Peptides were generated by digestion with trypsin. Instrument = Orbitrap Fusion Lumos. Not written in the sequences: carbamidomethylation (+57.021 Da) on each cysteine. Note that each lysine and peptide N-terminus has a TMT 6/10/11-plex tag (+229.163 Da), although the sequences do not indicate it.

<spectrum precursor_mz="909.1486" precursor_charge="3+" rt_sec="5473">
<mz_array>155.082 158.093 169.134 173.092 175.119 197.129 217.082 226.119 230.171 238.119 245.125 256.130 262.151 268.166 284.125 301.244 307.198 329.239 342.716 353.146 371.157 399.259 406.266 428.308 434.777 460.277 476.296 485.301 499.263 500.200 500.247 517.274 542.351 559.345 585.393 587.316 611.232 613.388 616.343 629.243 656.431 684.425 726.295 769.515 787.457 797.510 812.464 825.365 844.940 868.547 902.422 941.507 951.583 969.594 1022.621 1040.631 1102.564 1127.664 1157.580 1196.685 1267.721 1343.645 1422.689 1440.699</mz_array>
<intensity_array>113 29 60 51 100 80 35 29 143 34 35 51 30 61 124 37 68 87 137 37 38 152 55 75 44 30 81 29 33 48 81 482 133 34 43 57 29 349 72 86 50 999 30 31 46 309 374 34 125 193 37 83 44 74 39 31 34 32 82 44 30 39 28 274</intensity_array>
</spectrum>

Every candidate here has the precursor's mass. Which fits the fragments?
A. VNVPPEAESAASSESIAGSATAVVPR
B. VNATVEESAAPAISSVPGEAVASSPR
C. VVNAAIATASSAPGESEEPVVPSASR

Which one? C, VVNAAIATASSAPGESEEPVVPSASR.

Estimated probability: 0.99
Ions assigned: y1 175.119; y2 262.151; y5 517.274; y6 616.343; y8 812.464; y9 941.507; y11 1157.580; y13 1343.645; y14 1440.699; b1 329.239; b2 428.308; b3 542.351; b4 613.388; b5 684.425; b6 797.510; b7 868.547; b8 969.594; b9 1040.631; b10 1127.664; y1-17 158.093; y2-17 245.125; y5-18 499.263; y5-17 500.247; y14-18 1422.689; b8-18 951.583; b9-18 1022.621; b11-18 1196.685; b12-18 1267.721; a1 301.244; a4 585.393; a5 656.431; a6 769.515; int. PG 155.082; int. PV-28 169.134; int. AT 173.092; int. PV 197.129; int. ES 217.082; int. APG 226.119; int. SAP-18 238.119; int. SAP 256.130; int. PGE 284.125; int. PGES 371.157; int. PGESE 500.200; int. PGESEE 629.243; intact tag 230.171